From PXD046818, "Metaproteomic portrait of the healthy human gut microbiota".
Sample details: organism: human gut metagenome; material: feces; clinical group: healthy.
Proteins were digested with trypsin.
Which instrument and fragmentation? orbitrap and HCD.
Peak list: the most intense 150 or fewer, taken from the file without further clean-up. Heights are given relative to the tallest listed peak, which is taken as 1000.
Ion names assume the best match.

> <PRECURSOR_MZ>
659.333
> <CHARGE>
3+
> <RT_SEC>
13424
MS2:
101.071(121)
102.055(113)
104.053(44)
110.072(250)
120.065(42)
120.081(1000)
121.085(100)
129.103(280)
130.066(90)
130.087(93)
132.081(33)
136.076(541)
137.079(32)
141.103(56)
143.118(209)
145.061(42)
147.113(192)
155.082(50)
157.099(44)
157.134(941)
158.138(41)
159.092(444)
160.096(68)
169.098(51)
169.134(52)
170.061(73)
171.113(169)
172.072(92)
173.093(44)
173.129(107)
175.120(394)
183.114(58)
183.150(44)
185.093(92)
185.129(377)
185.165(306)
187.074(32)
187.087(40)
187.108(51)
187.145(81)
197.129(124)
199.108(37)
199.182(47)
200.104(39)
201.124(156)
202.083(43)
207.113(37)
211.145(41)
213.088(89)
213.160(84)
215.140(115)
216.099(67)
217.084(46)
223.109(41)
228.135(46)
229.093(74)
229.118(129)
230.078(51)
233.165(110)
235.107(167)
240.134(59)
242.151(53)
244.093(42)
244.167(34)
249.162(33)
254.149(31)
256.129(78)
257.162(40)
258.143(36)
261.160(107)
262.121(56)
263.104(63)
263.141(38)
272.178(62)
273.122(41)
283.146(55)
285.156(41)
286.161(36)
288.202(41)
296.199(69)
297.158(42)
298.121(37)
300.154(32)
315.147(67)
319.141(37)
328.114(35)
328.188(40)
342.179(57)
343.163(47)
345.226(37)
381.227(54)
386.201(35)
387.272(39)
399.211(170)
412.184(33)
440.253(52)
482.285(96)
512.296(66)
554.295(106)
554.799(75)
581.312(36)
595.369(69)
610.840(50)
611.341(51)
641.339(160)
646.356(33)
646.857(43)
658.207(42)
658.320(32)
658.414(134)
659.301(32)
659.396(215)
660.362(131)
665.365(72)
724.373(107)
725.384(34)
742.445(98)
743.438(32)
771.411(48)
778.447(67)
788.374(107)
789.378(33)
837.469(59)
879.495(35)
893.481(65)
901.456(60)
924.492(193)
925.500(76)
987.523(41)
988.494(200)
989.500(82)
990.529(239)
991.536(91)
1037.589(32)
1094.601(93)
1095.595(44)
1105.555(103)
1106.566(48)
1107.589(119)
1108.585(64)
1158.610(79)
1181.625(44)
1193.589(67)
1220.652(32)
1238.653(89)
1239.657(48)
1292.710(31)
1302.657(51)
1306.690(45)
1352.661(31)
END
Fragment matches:
y1 +R 175.120
y3 +SH 399.211
y4 +I 512.296
y5 +E 641.339
y6 +M[+15.9949] 788.374
y7 +L 901.456
y12 1302.657
b2 +AI 185.129
y6-CH4SO 724.373
y8-CH4SO 924.492
y10-CH4SO 1094.601
y11-CH4SO 1181.625
y12-CH4SO 1238.653
a2 157.134
internal GSG 202.083
internal SGL-H2O 240.134
internal SGL 258.143
internal FNG 319.141
imm(E) 102.055
imm(M) 104.053
imm(H) 110.072
imm(F) 120.081
imm(F) M+1 121.085
a2 M+1 158.138
y6 M+1 789.378
y8-CH4SO M+1 925.500
y10-CH4SO M+1 1095.595
y12-CH4SO M+1 1239.657
Candidates:
* AILDFNGSGLSLM[+15.9949]EISHR 99%
Elemental formula: C85H138N24O28S | Calculated mass: 1974.9833 Da | Explained intensity: 33% | Cleavages seen: 8 of 17 | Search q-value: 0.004 | Precursor neutral mass: 1974.977 Da | Order not shown by the fragments: A1-I2, L3-N6, G7-S11, S16-H17